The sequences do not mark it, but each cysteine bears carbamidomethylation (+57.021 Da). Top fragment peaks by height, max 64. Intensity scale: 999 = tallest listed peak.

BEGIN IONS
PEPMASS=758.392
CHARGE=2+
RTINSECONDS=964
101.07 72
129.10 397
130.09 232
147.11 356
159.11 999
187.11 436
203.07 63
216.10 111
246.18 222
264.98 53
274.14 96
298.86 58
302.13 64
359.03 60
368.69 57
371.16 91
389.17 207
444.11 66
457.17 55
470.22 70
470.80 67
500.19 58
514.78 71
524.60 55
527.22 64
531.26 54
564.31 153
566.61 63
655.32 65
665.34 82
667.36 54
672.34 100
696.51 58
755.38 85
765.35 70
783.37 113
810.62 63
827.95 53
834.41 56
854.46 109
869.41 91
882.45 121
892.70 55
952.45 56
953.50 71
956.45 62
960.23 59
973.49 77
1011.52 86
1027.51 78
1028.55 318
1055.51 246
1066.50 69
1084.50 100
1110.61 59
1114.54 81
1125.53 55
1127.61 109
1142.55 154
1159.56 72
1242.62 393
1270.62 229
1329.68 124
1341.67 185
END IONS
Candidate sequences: {"SVSDVPRGQESQVK": 0.99}
Modifications: none
Chemical formula: C62H106N20O24
Calculated mass: 1514.7689 Da
Matched intensity: 62%
Bond coverage: 8 of 13
Fragment matches: {"immonium Q": 101.07, "y1-H2O": 129.10, "y1-NH3": 130.09, "y1": 147.11, "a2": 159.11, "b2": 187.11, "internal SD": 203.07, "internal SQ": 216.10, "y2": 246.18, "b3": 274.14, "internal VSD": 302.13, "b4-H2O": 371.16, "b4": 389.17, "b5-H2O": 470.22, "y9^2+": 514.78, "y10^2+": 564.31, "internal PRGQES": 655.32, "y12^2+": 665.34, "y9-NH3": 1011.52, "y9": 1028.55, "b10": 1055.51, "b11-NH3": 1125.53, "y10": 1127.61, "b11": 1142.55, "b12": 1270.62, "y12": 1329.68}

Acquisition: Recorded for this sample: run type: standard. Tandem mass spectra were obtained by HCD. No biological sample was used; the peptides were synthesised.